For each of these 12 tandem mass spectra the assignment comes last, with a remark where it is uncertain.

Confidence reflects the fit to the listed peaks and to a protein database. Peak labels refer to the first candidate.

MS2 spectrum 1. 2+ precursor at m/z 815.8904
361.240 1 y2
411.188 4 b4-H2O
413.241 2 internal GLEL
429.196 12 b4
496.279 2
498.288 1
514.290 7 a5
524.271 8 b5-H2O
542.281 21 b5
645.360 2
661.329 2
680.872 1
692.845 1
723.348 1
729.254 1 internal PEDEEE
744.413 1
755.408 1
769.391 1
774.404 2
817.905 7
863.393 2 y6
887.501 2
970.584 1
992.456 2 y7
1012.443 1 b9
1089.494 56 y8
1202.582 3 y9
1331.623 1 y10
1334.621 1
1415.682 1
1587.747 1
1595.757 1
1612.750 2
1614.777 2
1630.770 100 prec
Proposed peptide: EGLELPEDEEEK[+86.0368]K [strong, 85%]; else something else [very weak, 15%]
PTMs: hydroxyisobutyrylation on K12 | Matched intensity: 86%

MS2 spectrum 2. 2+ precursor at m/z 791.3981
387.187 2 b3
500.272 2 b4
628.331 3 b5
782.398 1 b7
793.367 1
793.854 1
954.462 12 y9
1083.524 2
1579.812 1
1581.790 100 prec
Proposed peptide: GK[+72.0211]ELQPGSHVQSDK [very weak, 35%]; else something else [moderate, 65%]

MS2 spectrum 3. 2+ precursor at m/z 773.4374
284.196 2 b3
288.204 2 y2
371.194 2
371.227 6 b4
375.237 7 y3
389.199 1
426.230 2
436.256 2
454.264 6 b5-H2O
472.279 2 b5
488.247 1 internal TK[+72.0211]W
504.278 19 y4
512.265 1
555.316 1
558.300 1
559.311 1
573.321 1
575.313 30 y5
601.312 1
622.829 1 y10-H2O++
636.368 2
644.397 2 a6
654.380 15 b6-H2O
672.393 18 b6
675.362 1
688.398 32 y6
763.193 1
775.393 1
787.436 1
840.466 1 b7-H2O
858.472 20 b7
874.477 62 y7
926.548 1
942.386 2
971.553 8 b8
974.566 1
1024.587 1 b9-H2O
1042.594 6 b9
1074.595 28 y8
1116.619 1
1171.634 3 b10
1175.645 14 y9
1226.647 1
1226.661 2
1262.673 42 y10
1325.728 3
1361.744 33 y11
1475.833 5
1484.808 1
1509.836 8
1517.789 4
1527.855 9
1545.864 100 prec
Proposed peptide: ALVSTK[+72.0211]WLAESIR [moderate, 75%]; else something else [very weak, 25%]

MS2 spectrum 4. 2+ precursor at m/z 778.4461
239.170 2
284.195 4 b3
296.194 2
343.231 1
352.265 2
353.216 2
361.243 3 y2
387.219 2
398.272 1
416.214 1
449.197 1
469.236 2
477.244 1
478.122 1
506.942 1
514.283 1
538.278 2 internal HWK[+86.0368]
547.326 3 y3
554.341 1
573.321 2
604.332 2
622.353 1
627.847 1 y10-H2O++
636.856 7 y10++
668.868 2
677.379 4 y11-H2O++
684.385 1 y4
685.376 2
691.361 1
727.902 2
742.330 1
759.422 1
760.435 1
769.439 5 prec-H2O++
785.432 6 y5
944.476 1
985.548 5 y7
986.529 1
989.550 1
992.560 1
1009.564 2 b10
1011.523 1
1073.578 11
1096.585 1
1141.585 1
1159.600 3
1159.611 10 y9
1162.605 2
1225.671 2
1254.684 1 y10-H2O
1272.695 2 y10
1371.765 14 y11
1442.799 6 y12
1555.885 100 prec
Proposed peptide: LAVLSSSLTHWK[+86.0368]K [strong, 85%]; else something else [very weak, 15%]
PTMs: hydroxyisobutyrylation on K12 | Matched intensity: 74% | Protein: Ragulator complex protein LAMTOR1 (Lamtor1, Q9CQ22) | Taxon: Mus musculus

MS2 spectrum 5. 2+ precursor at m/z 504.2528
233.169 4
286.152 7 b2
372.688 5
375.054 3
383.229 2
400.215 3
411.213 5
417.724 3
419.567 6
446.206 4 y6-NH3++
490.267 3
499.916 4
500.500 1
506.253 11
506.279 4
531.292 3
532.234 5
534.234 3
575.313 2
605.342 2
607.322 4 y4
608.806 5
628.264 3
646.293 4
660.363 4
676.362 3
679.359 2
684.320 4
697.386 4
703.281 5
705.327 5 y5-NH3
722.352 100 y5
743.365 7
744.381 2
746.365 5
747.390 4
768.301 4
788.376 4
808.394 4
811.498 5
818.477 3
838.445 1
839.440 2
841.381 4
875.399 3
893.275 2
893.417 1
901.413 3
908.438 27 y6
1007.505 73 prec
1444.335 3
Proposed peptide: VWDMSK[+86.0368]R [strong, 90%]
PTMs: hydroxyisobutyrylation on K6 | Matched intensity: 58% | Protein: Coatomer subunit alpha (Copa, Q8CIE6) | Taxon: Mus musculus

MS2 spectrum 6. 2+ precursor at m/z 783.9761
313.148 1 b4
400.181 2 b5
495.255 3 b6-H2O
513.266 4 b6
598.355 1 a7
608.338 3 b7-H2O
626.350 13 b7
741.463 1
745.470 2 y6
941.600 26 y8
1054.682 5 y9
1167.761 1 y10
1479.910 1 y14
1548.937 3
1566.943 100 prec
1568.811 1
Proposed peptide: SPGASLLPVLTK[+86.0368]AVK [very weak, 35%]; else something else [moderate, 65%]

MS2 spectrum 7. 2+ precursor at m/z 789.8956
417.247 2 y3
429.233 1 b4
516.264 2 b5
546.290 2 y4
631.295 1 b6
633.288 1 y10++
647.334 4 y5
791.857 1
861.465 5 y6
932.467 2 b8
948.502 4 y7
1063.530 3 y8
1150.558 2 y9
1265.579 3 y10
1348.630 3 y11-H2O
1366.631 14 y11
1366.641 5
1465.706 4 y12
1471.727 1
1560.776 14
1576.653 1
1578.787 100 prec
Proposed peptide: IVTDSDSK[+86.0368]TEELR [strong, 90%]
PTMs: hydroxyisobutyrylation on K8 | Matched intensity: 87% | Protein: STE20-like serine/threonine-protein kinase (Slk, O54988) | Taxon: Mus musculus

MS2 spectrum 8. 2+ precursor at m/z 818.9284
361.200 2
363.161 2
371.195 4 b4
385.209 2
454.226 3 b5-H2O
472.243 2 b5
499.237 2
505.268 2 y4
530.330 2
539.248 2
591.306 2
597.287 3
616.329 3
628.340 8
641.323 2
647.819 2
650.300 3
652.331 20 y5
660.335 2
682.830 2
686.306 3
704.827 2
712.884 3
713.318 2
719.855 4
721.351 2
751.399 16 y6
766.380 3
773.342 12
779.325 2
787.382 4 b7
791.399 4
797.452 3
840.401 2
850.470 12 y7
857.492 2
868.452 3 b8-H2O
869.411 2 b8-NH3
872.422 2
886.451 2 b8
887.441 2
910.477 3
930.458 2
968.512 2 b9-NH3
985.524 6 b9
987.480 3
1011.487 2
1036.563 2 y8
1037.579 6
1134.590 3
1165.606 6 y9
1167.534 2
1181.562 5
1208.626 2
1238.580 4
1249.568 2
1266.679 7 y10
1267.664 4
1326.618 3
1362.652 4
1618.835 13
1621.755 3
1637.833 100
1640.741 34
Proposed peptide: EAGITEK[+58.0055]VVFEQTK [moderate, 75%]; else something else [very weak, 25%]

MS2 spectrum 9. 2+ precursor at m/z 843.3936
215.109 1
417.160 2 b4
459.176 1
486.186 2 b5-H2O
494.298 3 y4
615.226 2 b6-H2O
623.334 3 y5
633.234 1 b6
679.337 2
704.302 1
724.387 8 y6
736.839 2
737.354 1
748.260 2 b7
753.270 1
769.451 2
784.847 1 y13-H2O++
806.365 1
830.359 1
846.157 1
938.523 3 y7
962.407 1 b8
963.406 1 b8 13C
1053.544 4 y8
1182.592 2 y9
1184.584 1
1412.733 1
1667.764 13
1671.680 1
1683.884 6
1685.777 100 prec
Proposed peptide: VDDSSEDK[+86.0368]TEFTVK [strong, 90%]
PTMs: hydroxyisobutyrylation on K8 | Matched intensity: 78% | Protein: Alanine--tRNA ligase, cytoplasmic (Aars1, Q8BGQ7) | Taxon: Mus musculus

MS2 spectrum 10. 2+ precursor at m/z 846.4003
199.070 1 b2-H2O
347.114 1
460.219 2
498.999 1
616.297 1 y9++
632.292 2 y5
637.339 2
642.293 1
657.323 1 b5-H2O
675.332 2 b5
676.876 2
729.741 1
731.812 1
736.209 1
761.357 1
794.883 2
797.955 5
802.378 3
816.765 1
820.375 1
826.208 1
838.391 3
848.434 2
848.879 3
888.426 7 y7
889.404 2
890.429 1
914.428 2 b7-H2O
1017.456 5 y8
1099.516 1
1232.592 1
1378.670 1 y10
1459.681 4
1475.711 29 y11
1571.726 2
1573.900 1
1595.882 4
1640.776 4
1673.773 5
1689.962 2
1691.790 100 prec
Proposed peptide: ESPFK[+86.0368]EQQEEQAR [strong, 90%]
PTMs: hydroxyisobutyrylation on K5 | Matched intensity: 70% | Protein: Laminin subunit beta-1 (Lamb1, P02469) | Taxon: Mus musculus

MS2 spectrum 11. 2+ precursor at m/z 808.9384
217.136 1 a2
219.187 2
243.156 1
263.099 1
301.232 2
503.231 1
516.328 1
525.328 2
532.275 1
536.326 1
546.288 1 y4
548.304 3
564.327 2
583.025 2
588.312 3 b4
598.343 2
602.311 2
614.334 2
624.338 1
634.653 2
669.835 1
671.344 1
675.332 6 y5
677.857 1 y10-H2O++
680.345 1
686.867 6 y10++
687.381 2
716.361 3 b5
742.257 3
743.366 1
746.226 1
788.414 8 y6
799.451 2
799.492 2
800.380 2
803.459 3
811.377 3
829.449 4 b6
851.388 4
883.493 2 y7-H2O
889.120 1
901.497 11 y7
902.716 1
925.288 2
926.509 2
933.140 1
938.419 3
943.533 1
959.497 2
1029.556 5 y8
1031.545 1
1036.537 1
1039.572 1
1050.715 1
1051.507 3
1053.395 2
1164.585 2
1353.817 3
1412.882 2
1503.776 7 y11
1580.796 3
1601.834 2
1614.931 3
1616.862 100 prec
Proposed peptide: IMEK[+86.0368]QLLEELER [strong, 85%]; else something else [very weak, 15%]
PTMs: hydroxyisobutyrylation on K4 | Matched intensity: 63% | Protein: Arginine and glutamate-rich protein 1 (Arglu1, Q3UL36) | Taxon: Mus musculus

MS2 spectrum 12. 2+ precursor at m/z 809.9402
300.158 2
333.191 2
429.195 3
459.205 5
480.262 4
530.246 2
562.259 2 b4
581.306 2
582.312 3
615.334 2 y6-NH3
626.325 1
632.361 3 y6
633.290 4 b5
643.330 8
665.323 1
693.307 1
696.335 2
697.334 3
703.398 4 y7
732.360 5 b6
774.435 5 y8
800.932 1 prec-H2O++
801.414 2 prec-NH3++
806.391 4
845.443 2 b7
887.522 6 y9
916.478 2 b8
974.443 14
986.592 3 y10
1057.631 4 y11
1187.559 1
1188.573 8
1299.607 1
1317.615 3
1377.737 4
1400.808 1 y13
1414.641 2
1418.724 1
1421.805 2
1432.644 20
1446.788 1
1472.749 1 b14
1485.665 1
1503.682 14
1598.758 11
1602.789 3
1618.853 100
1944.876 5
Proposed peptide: M[+15.9949]AEK[+86.0368]AVLAAN[+0.9840]GSILK [weak, 40%]; else something else [weak, 60%]

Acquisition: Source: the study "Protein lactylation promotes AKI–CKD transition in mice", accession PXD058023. The biological material was derived from Mus musculus. Kidney tissue ground in liquid nitrogen and lysed in 8 M urea with deacetylase inhibitors (NAM, TSA). Proteins reduced with DTT, alkylated with iodoacetamide and digested with trypsin. Lactyl-lysine peptides enriched, analysed by LC-MS/MS on a timsTOF Pro. The proteins underwent trypsin digestion. The instrument used was timsTOF Pro. Processing: isotope clusters collapsed and converted to charge 1; other peaks left as measured.